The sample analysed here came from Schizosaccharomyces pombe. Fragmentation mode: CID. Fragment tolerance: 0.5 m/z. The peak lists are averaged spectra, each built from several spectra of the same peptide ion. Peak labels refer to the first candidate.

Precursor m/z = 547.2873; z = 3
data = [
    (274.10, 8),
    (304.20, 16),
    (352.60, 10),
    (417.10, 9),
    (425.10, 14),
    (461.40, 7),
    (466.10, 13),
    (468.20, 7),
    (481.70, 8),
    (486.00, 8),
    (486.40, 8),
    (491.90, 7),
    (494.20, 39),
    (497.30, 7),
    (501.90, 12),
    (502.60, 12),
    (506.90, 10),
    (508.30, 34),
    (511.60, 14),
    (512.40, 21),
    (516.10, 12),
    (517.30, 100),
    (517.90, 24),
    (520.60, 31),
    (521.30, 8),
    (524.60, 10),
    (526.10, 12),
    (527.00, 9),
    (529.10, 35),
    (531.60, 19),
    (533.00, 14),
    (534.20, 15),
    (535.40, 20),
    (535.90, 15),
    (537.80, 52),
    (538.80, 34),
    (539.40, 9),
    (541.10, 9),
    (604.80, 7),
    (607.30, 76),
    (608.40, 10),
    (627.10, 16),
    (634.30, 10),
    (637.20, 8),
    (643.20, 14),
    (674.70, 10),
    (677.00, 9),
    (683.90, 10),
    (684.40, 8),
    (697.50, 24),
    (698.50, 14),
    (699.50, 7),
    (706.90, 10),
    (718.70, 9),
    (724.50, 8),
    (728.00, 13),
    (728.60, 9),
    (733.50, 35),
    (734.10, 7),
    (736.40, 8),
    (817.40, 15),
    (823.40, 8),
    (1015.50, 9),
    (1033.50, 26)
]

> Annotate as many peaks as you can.
y9++ = 517.30 | b5 = 607.30 | b4 = 494.20 | b13++ = 733.50 | y9 = 1033.50 | b5++ = 304.20 | b7 = 817.40 | b11++ = 634.30 | b12++ = 683.90 | b6++ = 352.60 | b5 iso1 = 608.40 | y6 = 736.40 | y7 = 823.40 | b13-H2O++ = 724.50 | y2 = 274.10

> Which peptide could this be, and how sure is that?
HENIIPLSDM[Oxidation]TVVR (99%)

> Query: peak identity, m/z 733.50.
The signal at m/z 733.50 corresponds to b13++, namely the first 13 residues (HENIIPLSDMTVV), charge 2+.

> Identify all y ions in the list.
y2, y6, y7 and y9.